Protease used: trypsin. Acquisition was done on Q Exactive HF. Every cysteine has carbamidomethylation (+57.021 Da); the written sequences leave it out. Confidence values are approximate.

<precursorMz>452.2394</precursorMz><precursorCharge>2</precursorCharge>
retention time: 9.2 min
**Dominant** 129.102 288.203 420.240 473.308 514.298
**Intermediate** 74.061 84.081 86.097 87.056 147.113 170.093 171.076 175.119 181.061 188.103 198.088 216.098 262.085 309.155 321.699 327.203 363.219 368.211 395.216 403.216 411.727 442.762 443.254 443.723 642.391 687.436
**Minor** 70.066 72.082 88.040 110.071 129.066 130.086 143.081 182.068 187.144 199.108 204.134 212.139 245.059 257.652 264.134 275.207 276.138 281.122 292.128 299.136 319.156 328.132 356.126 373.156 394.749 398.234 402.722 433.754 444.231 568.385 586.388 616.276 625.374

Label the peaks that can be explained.
175.12 (y1+) | 288.20 (y2+) | 514.30 (y4+) | 257.65 (y4++) | 642.39 (y5+) | 321.70 (y5++) | 395.22 (y6++) | 262.09 (b2+) | 616.28 (b5+) | 363.22 (y6-CH4SO++) | 198.09 (b2-CH4SO+) | 245.06 (b2-NH3+) | 373.16 (b3-NH3+) | 87.06 (a1+) | 420.24 (prec-CH4SO++) | 443.72 (prec-NH3++) | 70.07 (immonium P) | 84.08 (immonium K-NH3) | 86.10 (immonium L/I)

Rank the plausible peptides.
NM(+15.99)KPEIR
Confidence: secure, 99%
Could also be: none